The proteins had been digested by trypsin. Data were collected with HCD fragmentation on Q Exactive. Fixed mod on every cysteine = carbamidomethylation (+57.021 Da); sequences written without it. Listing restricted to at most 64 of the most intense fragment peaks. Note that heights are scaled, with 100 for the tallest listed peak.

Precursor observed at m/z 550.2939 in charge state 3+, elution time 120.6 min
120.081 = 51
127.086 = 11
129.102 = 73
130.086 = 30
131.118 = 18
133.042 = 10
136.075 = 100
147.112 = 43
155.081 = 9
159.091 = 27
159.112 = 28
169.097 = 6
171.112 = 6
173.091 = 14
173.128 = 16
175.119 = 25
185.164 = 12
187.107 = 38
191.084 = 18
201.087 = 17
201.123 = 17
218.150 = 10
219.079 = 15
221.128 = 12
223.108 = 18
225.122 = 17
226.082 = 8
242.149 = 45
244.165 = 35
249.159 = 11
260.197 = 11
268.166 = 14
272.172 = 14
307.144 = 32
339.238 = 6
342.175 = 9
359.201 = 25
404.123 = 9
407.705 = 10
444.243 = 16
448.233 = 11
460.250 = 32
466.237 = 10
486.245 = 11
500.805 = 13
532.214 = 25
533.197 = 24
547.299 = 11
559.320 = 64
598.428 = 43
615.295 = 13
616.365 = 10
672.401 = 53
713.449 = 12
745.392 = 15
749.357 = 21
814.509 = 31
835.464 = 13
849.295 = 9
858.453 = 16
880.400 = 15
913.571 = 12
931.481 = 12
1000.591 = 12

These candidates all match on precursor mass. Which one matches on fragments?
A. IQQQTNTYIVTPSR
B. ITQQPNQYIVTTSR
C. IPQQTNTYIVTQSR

Option A: IQQQTNTYIVTPSR.

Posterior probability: 0.99
Peaks accounted for:
immonium Y	136.075
y1	175.119
b2-NH3	225.122
b2	242.149
y3-NH3	342.175
y3	359.201
y4	460.250
y5	559.320
y6	672.401
y7	835.464